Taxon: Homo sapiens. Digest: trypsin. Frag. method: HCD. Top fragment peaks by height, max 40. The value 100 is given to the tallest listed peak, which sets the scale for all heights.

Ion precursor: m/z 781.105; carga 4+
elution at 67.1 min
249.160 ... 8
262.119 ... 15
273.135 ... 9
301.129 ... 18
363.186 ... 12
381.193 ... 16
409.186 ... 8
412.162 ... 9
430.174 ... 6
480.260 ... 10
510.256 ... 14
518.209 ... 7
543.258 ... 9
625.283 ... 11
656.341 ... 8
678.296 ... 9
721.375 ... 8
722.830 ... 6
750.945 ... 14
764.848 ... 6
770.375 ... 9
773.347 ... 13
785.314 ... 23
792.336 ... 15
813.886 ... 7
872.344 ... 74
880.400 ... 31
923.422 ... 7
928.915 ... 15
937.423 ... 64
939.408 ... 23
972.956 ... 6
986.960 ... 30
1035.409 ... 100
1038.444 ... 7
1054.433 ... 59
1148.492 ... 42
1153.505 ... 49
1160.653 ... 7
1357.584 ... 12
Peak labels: 363.186: y3, 510.256: y4, 625.283: y5, 785.314: y6, 872.344: y7, 1035.409: y8, 518.209: y8(2+), 1148.492: y9, 301.129: b2, 430.174: b3, 543.258: b4, 656.341: b5, 770.375: b6, 722.830: b12(2+), 773.347: b13(2+), 880.400: b15(2+), 937.423: b16(2+), 986.960: b17(2+), 412.162: b3-H2O, 764.848: b13-NH3(2+), 813.886: b14-H2O(2+), 928.915: b16-NH3(2+), 273.135: a2
Proposed peptide: HYELLNYSEHGTTVDNVLYSC(+57.02)DFSEK selected as M+1 (fairly high)
Modified residues: carbamidomethylation on C21
Formula: C137H198N34O48S
Explained intensity: 66%
Cleavages seen: 16 of 25
Observed mass: 3120.391 Da (M+1 peak)